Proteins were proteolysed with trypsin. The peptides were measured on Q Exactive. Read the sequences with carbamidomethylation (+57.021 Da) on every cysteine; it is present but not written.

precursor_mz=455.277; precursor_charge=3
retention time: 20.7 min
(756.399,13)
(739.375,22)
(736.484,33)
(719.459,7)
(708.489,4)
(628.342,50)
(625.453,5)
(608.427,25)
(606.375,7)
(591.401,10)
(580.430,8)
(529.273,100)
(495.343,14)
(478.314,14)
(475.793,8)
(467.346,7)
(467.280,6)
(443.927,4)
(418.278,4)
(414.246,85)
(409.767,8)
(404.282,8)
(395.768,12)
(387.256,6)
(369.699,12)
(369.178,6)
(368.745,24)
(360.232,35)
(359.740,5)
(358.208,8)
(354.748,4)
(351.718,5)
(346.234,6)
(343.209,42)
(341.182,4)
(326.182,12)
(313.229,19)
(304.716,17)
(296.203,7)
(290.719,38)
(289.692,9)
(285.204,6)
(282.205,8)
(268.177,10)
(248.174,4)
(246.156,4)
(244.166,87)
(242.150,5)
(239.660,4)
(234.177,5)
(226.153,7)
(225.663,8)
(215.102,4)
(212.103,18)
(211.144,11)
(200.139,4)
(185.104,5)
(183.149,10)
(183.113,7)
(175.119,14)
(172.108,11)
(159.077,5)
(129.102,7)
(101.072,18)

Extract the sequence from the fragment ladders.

The precursor sits at m/z 455.277 with charge 3+, so the neutral mass is 1362.809 Da.

We read the y series from the C-terminus, starting from water plus a proton (19.018):
y1 175.119: +156.101 = R
y2 246.156: +71.037 = A
y3 343.209: +97.053 = P
y4 414.246: +71.037 = A
y5 529.273: +115.027 = D
y6 628.342: +99.069 = V
y7 756.399: +128.057 = Q
From the last y ion to the whole peptide (MH+): 607.42 = an open gap

We read the b series from the N-terminus, starting from a proton (1.007):
b2 285.204: +284.197 = a gap (could be K + R, in either order)
b4 495.343: +210.139 = a gap (could be L/I + P, in either order)
b5 608.427: +113.084 = L/I
b6 736.484: +128.057 = Q

Reading, N- to C-terminus: [284.197 Da][210.139 Da]LQVDAPAR (unresolved stretches are given as masses). Any L could be I.

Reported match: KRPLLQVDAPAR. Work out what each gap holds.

284.197 = KR (calculated 284.196)
210.139 = PL (calculated 210.137)
The whole peptide comes to 1362.810 Da, against 1362.809 measured.

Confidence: very strong
Ions assigned: Imm-Q at 101.072 | y3^2 at 172.108 | y1 at 175.119 | int. PL-28 at 183.149 | int. PL at 211.144 | int. VD at 215.102 | b4-17^2 at 239.660 | int. LQ at 242.150 | y2 at 246.156 | b4^2 at 248.174 | b2-17 at 268.177 | b2 at 285.204 | b5-17^2 at 296.203 | b5^2 at 304.716 | y3-17 at 326.182 | y3 at 343.209 | b6-18^2 at 359.740 | b6-17^2 at 360.232 | b6^2 at 368.745 | y7-18^2 at 369.699 | b7-17^2 at 409.767 | y4 at 414.246 | b7^2 at 418.278 | b8-17^2 at 467.280 | a4 at 467.346 | b8^2 at 475.793 | b4-17 at 478.314 | b4 at 495.343 | y5 at 529.273 | a5 at 580.430 | b5-17 at 591.401 | b5 at 608.427 | y6 at 628.342 | a6 at 708.489 | b6-17 at 719.459 | b6 at 736.484 | y7-17 at 739.375 | y7 at 756.399